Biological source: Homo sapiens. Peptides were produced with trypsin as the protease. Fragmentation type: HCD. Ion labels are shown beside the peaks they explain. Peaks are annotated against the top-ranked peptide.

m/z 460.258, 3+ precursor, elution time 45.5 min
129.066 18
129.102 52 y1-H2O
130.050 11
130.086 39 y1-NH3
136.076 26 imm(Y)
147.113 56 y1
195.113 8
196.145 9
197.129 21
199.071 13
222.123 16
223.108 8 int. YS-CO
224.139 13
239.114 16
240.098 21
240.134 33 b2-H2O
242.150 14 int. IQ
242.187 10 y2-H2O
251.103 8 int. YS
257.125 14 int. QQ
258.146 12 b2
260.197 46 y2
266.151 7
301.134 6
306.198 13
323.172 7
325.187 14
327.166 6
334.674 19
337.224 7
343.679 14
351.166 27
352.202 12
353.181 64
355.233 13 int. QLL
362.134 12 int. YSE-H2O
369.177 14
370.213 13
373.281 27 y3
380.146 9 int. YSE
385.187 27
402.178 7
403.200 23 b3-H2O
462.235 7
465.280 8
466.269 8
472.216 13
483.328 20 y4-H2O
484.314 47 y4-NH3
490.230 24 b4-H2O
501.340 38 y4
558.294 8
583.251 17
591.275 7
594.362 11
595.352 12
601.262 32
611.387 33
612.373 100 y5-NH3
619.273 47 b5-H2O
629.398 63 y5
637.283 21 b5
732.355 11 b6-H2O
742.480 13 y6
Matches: {"EKYSEIQQLLK": "high, 99%"}
Mods: none
Theoretical neutral mass: 1377.7504 Da
Share of listed intensity explained: 58%
Backbone bonds with an ion: 7 of 10
Protein: Zinc finger FYVE domain-containing protein 26 (ZFYVE26, Q68DK2)
Residues: 2417-2427
Taxon: Homo sapiens
Measured neutral mass: 1377.752 Da
Order not shown by the fragments: E1-K2, Y3-E5